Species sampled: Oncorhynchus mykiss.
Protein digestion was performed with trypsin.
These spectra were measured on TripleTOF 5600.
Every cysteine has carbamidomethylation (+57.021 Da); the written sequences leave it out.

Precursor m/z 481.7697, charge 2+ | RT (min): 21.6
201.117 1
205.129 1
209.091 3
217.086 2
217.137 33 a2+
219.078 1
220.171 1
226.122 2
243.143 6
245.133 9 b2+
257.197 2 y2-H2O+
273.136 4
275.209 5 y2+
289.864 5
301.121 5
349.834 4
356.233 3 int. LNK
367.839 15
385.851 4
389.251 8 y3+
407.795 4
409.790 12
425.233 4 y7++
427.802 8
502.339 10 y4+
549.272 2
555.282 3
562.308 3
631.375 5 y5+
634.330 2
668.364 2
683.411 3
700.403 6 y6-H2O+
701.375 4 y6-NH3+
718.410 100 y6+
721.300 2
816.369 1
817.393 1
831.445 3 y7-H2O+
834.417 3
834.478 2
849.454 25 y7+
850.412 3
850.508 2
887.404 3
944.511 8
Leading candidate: LMSELNKK [high, 99%]
Elemental formula: C41H75N11O13S | Calculated monoisotopic mass: 961.5267 Da | Precursor error: -1.9 ppm | Matched intensity: 65% | Neutral mass: 961.525 Da | Residues whose order the peaks leave open: none